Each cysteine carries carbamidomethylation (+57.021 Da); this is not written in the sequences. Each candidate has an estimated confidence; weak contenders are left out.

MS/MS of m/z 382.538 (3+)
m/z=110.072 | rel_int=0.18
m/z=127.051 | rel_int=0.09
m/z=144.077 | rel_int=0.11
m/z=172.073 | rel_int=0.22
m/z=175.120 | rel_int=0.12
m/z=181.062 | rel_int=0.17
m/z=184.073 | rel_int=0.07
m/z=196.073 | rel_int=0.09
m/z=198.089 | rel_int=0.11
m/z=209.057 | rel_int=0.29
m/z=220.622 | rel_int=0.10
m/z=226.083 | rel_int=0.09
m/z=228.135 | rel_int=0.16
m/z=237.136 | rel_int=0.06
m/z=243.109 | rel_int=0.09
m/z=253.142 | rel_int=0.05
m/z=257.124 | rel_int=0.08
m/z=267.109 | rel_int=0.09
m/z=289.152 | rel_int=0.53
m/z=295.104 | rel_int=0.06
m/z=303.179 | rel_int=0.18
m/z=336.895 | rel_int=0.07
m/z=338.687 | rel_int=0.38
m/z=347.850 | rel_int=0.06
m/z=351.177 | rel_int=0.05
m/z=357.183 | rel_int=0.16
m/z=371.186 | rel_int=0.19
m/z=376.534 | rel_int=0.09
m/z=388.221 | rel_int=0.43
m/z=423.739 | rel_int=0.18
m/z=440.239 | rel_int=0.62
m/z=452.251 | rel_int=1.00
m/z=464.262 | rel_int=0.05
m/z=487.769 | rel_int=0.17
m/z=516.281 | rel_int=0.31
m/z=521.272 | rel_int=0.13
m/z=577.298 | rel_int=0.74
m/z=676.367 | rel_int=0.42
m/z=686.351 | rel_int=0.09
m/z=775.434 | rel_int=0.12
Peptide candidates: {"NGAGAVVHHQR": "firm, 99%"}
Elemental formula: C47H76N20O14
Cleavages seen: 10 of 10
From protein: Epsin-3 (EPN3, Q9H201)
Location: 268-278
Organism: Homo sapiens
Fragment matches: imm. H = 110.07, a2 = 144.08, b2 = 172.07, y1 = 175.12, y3^2 = 220.62, b3-NH3 = 226.08, GAV internal = 228.14, VH internal = 237.14, b3 = 243.11, GAGA internal = 257.12, y4^2 = 289.15, y2 = 303.18, y5^2 = 338.69, prec-H2O^3 = 376.53, y6^2 = 388.22, y7^2 = 423.74, y3 = 440.24, y8^2 = 452.25, y9^2 = 487.77, y10^2 = 516.28, y4 = 577.30, y5 = 676.37, y6 = 775.43

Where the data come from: The biological material was derived from Homo sapiens. The experiment used HCD for fragmentation.